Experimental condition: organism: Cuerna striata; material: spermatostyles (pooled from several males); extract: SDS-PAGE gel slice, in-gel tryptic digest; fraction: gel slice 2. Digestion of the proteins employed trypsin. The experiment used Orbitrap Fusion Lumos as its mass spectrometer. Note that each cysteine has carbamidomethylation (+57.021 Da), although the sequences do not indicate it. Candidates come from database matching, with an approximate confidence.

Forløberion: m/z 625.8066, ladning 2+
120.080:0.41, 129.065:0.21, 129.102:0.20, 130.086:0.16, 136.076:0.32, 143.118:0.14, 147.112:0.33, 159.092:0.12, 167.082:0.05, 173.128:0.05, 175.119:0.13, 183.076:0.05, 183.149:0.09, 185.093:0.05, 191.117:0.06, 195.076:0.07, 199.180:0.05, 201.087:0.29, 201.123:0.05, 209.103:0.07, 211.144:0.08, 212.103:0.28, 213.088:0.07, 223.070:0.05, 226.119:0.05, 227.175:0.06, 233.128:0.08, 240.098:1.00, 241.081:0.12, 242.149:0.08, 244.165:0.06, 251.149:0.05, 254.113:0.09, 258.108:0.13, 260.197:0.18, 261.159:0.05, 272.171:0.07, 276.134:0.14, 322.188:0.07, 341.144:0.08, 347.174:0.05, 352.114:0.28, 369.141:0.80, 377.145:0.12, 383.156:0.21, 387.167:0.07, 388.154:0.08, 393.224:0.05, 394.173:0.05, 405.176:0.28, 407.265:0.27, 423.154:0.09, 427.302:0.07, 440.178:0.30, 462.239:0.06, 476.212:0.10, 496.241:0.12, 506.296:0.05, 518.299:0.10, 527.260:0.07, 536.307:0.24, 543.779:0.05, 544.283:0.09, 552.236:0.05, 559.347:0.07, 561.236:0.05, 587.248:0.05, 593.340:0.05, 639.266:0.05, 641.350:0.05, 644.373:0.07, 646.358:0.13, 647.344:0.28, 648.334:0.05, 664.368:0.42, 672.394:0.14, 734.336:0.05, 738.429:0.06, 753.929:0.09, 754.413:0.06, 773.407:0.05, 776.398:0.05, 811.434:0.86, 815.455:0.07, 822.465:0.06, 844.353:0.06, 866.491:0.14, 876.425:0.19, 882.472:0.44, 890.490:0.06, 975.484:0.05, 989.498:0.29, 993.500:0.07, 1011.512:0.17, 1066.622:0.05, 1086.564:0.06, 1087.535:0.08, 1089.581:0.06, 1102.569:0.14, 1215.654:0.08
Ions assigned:
120.080  immonium F
129.102  y1-H2O
130.086  y1-NH3
147.112  y1
183.076  int EA-H2O
201.087  int EA
212.103  a2
223.070  b2-NH3
240.098  b2
258.108  int QE
260.197  y2
261.159  int FL
276.134  int FQ
341.144  a3
347.174  int AFQ
352.114  b3-NH3
369.141  b3
387.167  int FQE-H2O
405.176  int FQE
407.265  y3
423.154  b4-NH3
440.178  b4
476.212  int QEAF
518.299  y4-H2O
536.307  y4
587.248  b5
646.358  y5-H2O
647.344  y5-NH3
664.368  y5
811.434  y6
844.353  b7
882.472  y7
993.500  y8-H2O
1011.512  y8
Rank 1: [Gln->pyro-Glu]-QQEAFQEFLK (0.99)
PTMs: cyclisation to pyroglutamate on the N-terminus | Formula: C58H83N13O18 | Calculated monoisotopic mass: 1249.5979 Da | Precursor mass error: +0.6 ppm | Share of listed intensity explained: 60% | Bonds covered: 8 of 9 | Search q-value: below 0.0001 | Order not shown by the fragments: Q1-Q2